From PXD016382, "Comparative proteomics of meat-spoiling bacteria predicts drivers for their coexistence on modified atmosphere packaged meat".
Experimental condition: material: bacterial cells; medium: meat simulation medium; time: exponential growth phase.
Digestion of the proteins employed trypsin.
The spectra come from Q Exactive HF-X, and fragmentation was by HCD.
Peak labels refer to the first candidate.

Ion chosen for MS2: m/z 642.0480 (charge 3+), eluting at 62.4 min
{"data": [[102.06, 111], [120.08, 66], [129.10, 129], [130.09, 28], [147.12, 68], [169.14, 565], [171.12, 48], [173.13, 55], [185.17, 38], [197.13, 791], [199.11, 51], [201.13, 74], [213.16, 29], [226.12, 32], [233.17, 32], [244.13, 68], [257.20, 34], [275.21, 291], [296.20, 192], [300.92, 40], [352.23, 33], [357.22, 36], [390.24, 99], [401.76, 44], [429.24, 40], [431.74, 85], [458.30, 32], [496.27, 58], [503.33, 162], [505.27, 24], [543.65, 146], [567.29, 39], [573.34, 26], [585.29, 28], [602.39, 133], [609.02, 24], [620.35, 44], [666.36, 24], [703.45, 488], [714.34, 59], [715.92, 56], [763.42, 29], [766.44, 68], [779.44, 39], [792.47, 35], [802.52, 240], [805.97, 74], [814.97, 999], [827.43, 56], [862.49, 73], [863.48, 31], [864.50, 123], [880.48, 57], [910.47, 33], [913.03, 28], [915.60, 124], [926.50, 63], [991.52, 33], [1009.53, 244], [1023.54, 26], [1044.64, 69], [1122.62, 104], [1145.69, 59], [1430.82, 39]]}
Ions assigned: y(1)+ +K = 147.12; y(2)+ +K = 275.21; y(3)+ +D = 390.24; y(4)+ +L = 503.33; y(5)+ +V = 602.39; y(6)+ +T = 703.45; y(6)++ = 352.23; y(7)+ +V = 802.52; y(7)++ = 401.76; y(8)+ +L = 915.60; y(8)++ = 458.30; y(9)+ +E = 1044.64; y(10)+ +T = 1145.69; y(13)+ +GS[+27.9949]L = 1430.82; y(13)++ = 715.92; y(14)++ +T = 766.44; y(15)++ +P = 814.97; y(15)+++ = 543.65; y(16)++ +V = 864.50; y(17)++ +P = 913.03; y(17)+++ = 609.02; b(2)+ +VP = 197.13; b(3)+ +V = 296.20; b(7)+ = 666.36; b(8)+ +L = 779.44; b(10)+ +TE = 1009.53; b(11)+ +L = 1122.62; y(1)-H2O+ = 129.10; y(1)-NH3+ = 130.09; y(2)-H2O+ = 257.20; y(15)-H2O++ = 805.97; b(9)-H2O+ = 862.49; b(10)-H2O+ = 991.52; a(2)+ = 169.14; int(PT-CO) = 171.12; int(VT-CO) = 173.13; int(LV-CO) = 185.17; int(PT) = 199.11; int(VT) = 201.13; int(LV) = 213.16; int(DK) = 244.13; int(LDK) = 357.22; int(TVLD) = 429.24; int(PVPTGS[+27.9949]) = 567.29; int(PTGS[+27.9949]LT) = 585.29; Imm-E = 102.06
Peptide: VPVPTGS[+27.9949]LTELVTVLDKK, 0.85 or something else, 0.15
Modified residues: formylation on S7 | Elemental formula: C87H150N20O28 | Monoisotopic mass: 1923.0928 Da | Precursor error: +15.2 ppm | Share of listed intensity explained: 89% | Bond coverage: 16 of 17